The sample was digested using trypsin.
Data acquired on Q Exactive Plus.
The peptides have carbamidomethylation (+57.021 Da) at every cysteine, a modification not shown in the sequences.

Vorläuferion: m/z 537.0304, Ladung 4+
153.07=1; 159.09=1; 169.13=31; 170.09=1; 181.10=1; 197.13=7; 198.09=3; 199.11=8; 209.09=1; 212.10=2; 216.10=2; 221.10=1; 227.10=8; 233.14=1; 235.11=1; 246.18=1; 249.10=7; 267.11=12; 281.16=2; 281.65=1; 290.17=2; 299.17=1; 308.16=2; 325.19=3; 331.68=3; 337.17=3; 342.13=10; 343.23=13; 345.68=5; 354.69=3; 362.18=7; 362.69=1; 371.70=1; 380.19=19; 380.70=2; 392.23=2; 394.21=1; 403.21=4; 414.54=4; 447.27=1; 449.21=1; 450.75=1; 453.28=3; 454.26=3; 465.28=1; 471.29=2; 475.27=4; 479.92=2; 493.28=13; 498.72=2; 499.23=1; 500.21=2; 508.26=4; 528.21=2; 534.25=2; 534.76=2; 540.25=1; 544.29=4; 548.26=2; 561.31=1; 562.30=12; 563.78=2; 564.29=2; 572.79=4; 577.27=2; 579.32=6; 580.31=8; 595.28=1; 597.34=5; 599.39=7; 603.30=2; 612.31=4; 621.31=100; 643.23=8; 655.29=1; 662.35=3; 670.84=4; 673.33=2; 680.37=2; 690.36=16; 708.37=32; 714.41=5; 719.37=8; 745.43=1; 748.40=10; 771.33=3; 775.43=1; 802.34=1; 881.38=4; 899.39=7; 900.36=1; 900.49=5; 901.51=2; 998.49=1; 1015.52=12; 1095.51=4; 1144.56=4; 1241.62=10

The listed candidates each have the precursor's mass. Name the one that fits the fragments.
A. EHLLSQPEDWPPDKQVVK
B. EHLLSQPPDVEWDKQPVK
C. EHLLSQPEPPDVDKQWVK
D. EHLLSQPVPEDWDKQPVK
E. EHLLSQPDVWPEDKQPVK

Pick D, EHLLSQPVPEDWDKQPVK. Matched b and y ions: 11 for A, 17 for B, 11 for C, 24 for D and 16 for E.

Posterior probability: 99%
What each peak is: 621.31 y10(2+), 708.37 b6, 169.13 PV-CO internal, 380.19 b3, 690.36 b6-H2O, 493.28 b4, 343.23 y3, 562.30 b5-H2O, 267.11 b2, 1015.52 y8, 1241.62 y10, 342.13 PED internal, 227.10 PE internal, 199.11 PE-CO internal, 719.37 y12(2+), 643.23 PEDWD internal, 580.31 b5, 599.39 y5, 362.18 b3-H2O, 249.10 b2-H2O, 197.13 PV internal, 345.68 b6-H2O(2+), 714.41 y6, 900.49 y7, 1144.56 y9, 475.27 b4-H2O, 403.21 b7(2+), 572.79 y9(2+), 508.26 y8(2+), 670.84 y11(2+), 612.31 y10-H2O(2+), 414.54 y10(3+), 771.33 PEDWDK internal, 454.26 y4-NH3, 198.09 SQ-H2O internal, 354.69 b6(2+), 453.28 y4-H2O, 325.19 QPV internal, 563.78 y9-H2O(2+), 479.92 y12(3+), 528.21 PEDW internal, 680.37 a6, 216.10 SQ internal, 471.29 y4, 450.75 y7(2+), 465.28 a4, 246.18 y2, 209.09 PE-H2O internal, 281.65 b5-H2O(2+), 394.21 b7-H2O(2+), 159.09 imm. W, 998.49 y8-NH3